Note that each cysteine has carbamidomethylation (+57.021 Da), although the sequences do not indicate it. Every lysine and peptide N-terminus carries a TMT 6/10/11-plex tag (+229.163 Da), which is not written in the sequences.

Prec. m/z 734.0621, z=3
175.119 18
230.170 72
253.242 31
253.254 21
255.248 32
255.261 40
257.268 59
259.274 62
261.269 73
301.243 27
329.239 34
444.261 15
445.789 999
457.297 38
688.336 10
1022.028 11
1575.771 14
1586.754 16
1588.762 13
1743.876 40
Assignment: VQPASAEKNEQQQER - 90%
Theoretical neutral mass: 2199.1650 Da
Bonds covered: 4 of 14
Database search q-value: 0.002
Protein: Leucine-rich PPR motif-containing protein, mitochondrial (MGAL_10B060224, A0A8B6CJW3)
Protein positions: 51-65
Species: Mytilus galloprovincialis
Cleavage: one end was not made by the enzyme
Fragment matches: 175.119 is y1; 688.336 is y5; 1743.876 is y13; 329.239 is b1; 457.297 is b2; 301.243 is a1; 230.170 is tag ion

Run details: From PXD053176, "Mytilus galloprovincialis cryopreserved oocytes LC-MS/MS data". Species of origin: Mytilus galloprovincialis. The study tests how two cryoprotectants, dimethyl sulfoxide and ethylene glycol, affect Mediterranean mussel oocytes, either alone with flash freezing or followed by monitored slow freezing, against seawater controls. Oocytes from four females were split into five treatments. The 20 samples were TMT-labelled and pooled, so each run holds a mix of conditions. Recorded for this sample: material: oocytes; multiplexed conditions: seawater control, DMSO 1.5 M, ethylene glycol 1.5 M, each cryoprotectant with flash freezing or monitored slow freezing; fraction: 3. Digestion was done with trypsin. Source instrument: LTQ Orbitrap Elite.